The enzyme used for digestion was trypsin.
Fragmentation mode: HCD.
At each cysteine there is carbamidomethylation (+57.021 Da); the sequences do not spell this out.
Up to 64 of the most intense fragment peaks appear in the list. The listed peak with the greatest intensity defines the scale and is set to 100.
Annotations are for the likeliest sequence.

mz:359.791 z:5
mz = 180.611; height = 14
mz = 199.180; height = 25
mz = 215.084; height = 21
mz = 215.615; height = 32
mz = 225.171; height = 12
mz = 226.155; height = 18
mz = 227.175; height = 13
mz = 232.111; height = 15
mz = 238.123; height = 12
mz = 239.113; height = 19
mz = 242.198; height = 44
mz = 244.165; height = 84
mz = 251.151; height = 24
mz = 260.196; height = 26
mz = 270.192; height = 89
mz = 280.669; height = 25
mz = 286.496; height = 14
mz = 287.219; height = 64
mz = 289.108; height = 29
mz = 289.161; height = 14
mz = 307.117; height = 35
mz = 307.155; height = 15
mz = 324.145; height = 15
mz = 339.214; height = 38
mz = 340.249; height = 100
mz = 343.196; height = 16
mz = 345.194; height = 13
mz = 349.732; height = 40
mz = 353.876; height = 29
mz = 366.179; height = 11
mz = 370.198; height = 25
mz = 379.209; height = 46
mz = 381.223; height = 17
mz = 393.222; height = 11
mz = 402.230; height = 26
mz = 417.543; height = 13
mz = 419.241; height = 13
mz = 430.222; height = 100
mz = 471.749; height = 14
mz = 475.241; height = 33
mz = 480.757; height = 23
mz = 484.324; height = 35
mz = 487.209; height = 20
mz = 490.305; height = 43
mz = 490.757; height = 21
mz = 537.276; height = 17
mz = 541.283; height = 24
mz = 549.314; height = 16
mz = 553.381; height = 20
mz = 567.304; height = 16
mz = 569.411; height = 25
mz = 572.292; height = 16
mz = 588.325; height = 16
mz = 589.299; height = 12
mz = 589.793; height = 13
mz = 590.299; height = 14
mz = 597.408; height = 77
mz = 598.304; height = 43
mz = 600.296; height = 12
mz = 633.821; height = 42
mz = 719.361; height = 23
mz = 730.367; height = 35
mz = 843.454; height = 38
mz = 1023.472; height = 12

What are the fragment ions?
y2 (244.165) | y3 (381.223) | y4 (567.304) | y5 (730.367) | y6 (843.454) | y7(2+) (490.757) | y8(2+) (541.283) | y9(2+) (598.304) | y10(2+) (633.821) | b2 (270.192) | b3 (430.222) | b3(2+) (215.615) | y2-H2O (226.155) | y9-H2O(2+) (589.299) | y9-NH3(2+) (589.793) | a2 (242.198) | a3 (402.230) | internal YWH (487.209) | internal HLYW (600.296) | y9-NH3(2+) iso1 (590.299)

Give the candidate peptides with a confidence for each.
RICVANTHLYWHPK
How sure: 0.99

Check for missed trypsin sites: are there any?
After R1; 1 in total.

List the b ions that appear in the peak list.
b2 and b3.

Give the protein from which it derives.
2',5'-phosphodiesterase 12 (PDE12, Q6L8Q7), residues 449 to 462.